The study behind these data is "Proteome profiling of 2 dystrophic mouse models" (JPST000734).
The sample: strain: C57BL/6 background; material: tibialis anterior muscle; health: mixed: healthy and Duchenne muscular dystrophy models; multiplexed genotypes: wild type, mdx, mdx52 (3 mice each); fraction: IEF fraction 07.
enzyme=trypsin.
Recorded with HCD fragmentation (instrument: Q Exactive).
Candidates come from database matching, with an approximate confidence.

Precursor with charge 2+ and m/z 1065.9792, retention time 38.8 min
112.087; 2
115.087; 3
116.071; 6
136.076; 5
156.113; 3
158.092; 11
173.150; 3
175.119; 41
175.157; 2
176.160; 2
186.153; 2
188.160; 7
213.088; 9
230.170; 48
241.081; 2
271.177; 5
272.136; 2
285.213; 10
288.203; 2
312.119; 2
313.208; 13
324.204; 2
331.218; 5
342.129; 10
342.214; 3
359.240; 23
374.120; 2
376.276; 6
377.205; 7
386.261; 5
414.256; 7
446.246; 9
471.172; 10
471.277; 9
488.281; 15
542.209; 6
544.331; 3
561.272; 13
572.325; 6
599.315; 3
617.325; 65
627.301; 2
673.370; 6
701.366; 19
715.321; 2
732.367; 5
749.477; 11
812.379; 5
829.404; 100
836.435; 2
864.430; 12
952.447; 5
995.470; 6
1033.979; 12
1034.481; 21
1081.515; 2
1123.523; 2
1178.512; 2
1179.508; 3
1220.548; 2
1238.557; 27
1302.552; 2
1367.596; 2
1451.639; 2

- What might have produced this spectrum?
  1. [TMT6plex]-M[Oxidation]TGTEYMQDPDEEALR [probable, 95%]

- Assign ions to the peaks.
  {"imm. R-NH3": 112.087, "imm. Y": 136.076, "y1-NH3": 158.092, "y1": 175.119, "internal-DP": 213.088, "cleaved tag": 230.170, "y2-NH3": 271.177, "y2": 288.203, "internal-PDE": 342.129, "y3-NH3": 342.214, "y3": 359.240, "internal-DEE": 374.120, "b1": 377.205, "b2-CH4SO": 414.256, "internal-PDEE": 471.172, "b3-CH4SO": 471.277, "y4": 488.281, "internal-PDEEA": 542.209, "b4-CH4SO": 572.325, "y5-H2O": 599.315, "y5": 617.325, "b5-CH4SO": 701.366, "y6-NH3": 715.321, "y7-NH3": 812.379, "y7": 829.404, "b6-CH4SO": 864.430, "b7-CH4SO": 995.470, "p-CH4SO^2": 1033.979, "p-CH4SO^2 M+1": 1034.481, "b8-CH4SO": 1123.523, "b9-CH4SO": 1238.557, "b9": 1302.552}

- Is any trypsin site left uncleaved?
  No site was missed.

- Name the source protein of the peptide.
  LIM domain-binding protein 3 (Ldb3, Q9JKS4), residues 278 to 293.

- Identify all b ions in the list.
  b1 and b9.

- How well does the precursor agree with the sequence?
  The m/z should be 1065.9797 in theory, so the error is -0.5 ppm.